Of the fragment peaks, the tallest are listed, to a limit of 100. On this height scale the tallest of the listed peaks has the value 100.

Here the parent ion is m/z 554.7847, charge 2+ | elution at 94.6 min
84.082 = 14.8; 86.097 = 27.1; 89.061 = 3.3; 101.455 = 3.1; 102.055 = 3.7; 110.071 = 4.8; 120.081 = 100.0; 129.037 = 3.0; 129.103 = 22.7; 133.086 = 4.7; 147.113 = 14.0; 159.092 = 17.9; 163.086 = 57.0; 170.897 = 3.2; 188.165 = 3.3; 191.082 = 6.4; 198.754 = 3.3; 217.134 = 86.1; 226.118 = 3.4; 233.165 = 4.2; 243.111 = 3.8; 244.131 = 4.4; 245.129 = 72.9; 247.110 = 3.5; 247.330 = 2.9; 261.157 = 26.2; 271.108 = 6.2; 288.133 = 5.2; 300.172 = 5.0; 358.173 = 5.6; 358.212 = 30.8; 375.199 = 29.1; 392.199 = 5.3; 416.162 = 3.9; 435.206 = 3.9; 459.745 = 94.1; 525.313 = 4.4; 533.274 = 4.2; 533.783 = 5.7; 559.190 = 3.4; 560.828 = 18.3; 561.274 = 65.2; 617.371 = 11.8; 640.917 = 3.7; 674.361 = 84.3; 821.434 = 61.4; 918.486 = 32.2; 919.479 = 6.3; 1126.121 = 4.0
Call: [Carbamyl]-FPFLWNNK - 0.99
Formula: C55H73N13O12
Calculated mass: 1107.5502 Da
Precursor error: +4.2 ppm
Intensity explained: 87%
Backbone bonds with an ion: 7 of 7
Source protein: Anaphase-promoting complex subunit 4 (ANAPC4, Q9UJX5)
Peaks accounted for: y1 = 147.11, y2 = 261.16, y3 = 375.20, y4 = 561.27, y5 = 674.36, y6 = 821.43, y7 = 918.49, y7^2 = 459.75, b1 = 191.08, b2 = 288.13, b3 = 435.21, y1-H2O = 129.10, y2-NH3 = 244.13, y3-NH3 = 358.17, a1 = 163.09, internal PF-CO = 217.13, internal PF = 245.13, internal LW = 300.17, internal PFL = 358.21, imm K-NH3 = 84.08, imm L/I = 86.10, imm F = 120.08, imm W = 159.09

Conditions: Species sampled: Homo sapiens. Experimental condition: strain: U2OS; treatment: hydroxyurea; time: 24 h; extract: His10-SUMO-2 conjugate purification (denaturing). Cleaved with trypsin. MS/MS fragmentation: HCD.